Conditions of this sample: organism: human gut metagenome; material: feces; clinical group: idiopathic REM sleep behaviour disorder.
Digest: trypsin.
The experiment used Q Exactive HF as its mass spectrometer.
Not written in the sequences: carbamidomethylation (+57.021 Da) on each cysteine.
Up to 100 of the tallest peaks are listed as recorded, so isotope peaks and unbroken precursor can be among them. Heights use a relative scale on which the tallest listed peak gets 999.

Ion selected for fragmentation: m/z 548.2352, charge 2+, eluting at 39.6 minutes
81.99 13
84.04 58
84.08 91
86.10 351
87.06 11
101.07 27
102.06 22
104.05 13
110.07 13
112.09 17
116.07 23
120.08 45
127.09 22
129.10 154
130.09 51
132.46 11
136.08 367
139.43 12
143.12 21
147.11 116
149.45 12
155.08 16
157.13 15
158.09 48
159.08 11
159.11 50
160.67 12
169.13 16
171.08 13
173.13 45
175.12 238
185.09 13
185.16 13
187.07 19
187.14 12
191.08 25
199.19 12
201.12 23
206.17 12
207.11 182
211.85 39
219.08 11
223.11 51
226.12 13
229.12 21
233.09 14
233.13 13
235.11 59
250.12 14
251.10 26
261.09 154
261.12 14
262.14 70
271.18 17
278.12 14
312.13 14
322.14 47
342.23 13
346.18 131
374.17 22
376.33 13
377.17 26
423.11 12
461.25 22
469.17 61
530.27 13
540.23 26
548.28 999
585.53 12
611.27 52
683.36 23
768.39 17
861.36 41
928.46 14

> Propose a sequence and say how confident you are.
AYSYAYDDK
Confidence in the match: very high

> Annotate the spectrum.
136.08 -> Y immonium; 207.11 -> a2; 129.10 -> y1-H2O; 147.11 -> y1; 84.08 -> K-NH3 immonium; 262.14 -> y2; 235.11 -> b2; 611.27 -> y5; 130.09 -> y1-NH3; 322.14 -> b3; 861.36 -> y7; 377.17 -> y3; 540.23 -> y4